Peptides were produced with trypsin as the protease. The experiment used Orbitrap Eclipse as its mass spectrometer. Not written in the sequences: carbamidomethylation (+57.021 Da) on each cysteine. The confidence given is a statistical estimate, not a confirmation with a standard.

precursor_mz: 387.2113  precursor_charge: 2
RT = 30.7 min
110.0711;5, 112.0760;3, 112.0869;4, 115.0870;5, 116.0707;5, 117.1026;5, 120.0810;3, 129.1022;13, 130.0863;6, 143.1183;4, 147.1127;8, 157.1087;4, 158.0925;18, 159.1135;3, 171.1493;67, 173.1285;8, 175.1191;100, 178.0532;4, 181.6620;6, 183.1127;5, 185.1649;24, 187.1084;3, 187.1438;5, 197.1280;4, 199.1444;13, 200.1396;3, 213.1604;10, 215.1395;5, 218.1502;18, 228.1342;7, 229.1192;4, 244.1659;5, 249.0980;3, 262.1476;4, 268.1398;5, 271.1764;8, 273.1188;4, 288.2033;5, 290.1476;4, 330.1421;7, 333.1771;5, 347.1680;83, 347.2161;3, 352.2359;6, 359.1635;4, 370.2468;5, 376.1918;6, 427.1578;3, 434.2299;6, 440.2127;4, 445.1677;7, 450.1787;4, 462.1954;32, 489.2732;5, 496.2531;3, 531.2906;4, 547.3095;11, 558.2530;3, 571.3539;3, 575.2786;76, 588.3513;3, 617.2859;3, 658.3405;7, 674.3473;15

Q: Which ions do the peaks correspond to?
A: 175.1191 -> y1 +R | 290.1476 -> y2 +D | 347.1680 -> y3 +G | 462.1954 -> y4 +D | 575.2786 -> y5 +I | 674.3473 -> y6 +V | 199.1444 -> b2 +VV | 157.1087 -> y1-H2O | 158.0925 -> y1-NH3 | 273.1188 -> y2-NH3 | 330.1421 -> y3-NH3 | 445.1677 -> y4-NH3 | 558.2530 -> y5-NH3 | 171.1493 -> a2 | 185.1649 -> internal VI-CO | 213.1604 -> internal VI | 229.1192 -> internal ID | 112.0869 -> imm. R-NH3

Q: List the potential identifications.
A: {"VVIDGDR": 0.99}

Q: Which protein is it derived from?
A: Uncharacterized GMC-type oxidoreductase Rv1279 (Rv1279, P9WMV5), residues 224 to 230.

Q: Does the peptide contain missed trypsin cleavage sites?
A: No, none.